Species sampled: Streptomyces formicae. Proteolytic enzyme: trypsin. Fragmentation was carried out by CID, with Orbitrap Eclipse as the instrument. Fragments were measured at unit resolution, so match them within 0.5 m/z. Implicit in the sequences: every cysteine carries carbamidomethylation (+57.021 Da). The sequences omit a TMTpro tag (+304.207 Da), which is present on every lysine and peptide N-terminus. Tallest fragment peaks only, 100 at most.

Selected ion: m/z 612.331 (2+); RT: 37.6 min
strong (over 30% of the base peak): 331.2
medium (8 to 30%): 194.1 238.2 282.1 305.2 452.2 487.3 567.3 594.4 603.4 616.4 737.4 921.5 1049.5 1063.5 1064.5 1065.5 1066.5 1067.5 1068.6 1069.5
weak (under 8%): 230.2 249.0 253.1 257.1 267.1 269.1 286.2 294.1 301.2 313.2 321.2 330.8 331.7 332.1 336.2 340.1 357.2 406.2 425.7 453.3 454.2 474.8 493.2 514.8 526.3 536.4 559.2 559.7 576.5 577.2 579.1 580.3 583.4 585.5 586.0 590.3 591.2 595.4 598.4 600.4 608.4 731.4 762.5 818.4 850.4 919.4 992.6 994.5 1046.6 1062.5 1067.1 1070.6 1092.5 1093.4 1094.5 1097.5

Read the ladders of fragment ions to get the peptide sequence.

Since the precursor at m/z 612.331 has charge 2+, its neutral mass is 1222.647 Da.

The y-ion series, read from the C-terminus, with a start of 19.018 (water plus a proton):
y ion 487.3: +468.3 = residues left unassigned
y ion 616.4: +129.1 = E
y ion 818.4: +202.0 = possibly A + M, or D + S, or T + T (order not shown)
MH+ minus the last y ion: 405.3 = T with the terminal +304.21

Beginning at a proton (1.007), read the b ions from the N-terminus:
b1 406.2: +405.2 = T with the terminal +304.21
b3 608.4: +202.2 = possibly A + M, or D + S, or T + T (order not shown)
b4 737.4: +129.0 = E
b5 850.4: +113.0 = L/I
b6 921.5: +71.1 = A
b7 1049.5: +128.0 = Q
Spacing between the final b ion and MH+ minus water: 156.1 = R

Combined: T[202.2]ELAQR. These steps give only the mass of each gap. L stands for leucine or isoleucine, which have the same mass.

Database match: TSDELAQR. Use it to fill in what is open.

- SD: calculated 202.059, observed 202.2
Total: 1222.648 Da calculated, 1222.647 Da from the precursor.

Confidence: confident, 99%
Assignments:
487.3  y4
616.4  y5
818.4  y7
406.2  b1
608.4  b3
737.4  b4
850.4  b5
921.5  b6
1049.5  b7
598.4  y5-H2O
590.3  b3-H2O
603.4  precursor-H2O^2
591.2  b3-H2O+i